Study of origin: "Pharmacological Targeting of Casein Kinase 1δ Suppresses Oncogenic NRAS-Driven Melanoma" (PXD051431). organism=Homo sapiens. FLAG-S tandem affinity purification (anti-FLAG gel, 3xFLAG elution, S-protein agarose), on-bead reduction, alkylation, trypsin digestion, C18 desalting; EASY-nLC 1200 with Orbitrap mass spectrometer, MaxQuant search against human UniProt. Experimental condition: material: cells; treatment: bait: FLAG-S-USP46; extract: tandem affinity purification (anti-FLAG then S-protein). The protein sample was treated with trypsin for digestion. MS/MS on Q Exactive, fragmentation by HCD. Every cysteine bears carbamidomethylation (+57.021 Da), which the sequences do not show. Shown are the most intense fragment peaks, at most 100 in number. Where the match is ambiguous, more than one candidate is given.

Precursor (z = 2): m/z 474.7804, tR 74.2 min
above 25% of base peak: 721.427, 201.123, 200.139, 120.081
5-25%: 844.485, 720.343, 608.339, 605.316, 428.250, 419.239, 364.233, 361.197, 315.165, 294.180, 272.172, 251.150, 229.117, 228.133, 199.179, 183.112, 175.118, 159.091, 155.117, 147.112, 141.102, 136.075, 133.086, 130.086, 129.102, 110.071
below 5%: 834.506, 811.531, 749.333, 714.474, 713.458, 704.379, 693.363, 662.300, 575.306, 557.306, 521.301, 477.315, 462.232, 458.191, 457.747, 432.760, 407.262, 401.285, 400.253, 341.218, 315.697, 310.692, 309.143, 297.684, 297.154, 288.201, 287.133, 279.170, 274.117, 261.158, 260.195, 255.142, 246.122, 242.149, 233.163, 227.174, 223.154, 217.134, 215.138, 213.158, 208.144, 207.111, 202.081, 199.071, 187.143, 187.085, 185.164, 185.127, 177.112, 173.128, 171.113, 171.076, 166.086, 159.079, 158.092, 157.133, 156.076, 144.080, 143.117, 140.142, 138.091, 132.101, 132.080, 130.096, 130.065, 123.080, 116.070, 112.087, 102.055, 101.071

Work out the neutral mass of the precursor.
947.546 Da, obtained as 2 × (m/z − 1.00728).

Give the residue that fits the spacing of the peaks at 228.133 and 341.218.
Spacing 113.085 -> leucine or isoleucine (L/I), residue mass 113.084.

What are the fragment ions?
imm F at 120.081, y1-H2O+ at 129.102, y1-NH3+ at 130.086, y1+ at 147.112, a2+ at 200.139, b2+ at 228.133, y4++ at 261.158, y2+ at 294.180, internal ISN-H2O at 297.154, internal ISN at 315.165, b3+ at 341.218, a4+ at 400.253, y3+ at 407.262, b4+ at 428.250, internal SNLF at 462.232, y4+ at 521.301, y5+ at 608.339, y6+ at 721.427, y7+ at 834.506

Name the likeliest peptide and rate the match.
NIISNLFK (confidence 99%)